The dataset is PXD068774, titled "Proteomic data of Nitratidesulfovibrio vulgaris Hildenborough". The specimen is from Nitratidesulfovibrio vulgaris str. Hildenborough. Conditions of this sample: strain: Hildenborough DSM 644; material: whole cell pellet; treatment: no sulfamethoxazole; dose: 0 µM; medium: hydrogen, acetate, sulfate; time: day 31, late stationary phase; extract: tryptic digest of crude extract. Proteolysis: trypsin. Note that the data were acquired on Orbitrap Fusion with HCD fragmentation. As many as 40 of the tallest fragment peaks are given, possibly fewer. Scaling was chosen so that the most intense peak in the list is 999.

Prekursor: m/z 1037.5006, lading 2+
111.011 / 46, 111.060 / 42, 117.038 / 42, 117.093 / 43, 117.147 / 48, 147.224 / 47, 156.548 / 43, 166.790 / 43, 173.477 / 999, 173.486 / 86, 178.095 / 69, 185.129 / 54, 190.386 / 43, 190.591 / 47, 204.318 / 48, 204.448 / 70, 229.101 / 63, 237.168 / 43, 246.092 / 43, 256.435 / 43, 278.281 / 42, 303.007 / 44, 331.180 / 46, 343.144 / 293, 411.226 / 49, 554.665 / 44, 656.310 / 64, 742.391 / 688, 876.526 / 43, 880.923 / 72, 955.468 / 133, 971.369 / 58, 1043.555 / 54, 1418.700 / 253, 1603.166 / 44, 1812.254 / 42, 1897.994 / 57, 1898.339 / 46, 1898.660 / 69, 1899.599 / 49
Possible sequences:
#1 LAEPMNPDYSTLPPHTYK: 90%
PTMs: none
Chemical formula: C94H140N22O29S
Matched intensity: 37%
Taxon: Nitratidesulfovibrio vulgaris
Observed mass: 2072.987 Da
Order taken from the database: L1-A2, M5-N6, P7-Y9, S10-L12, P13-K18
Peaks accounted for:
b2 185.129
internal-PMN 343.144
b4 411.226
b6 656.310
y6 742.391
y15(2+) 880.923
y9 1043.555
y12 1418.700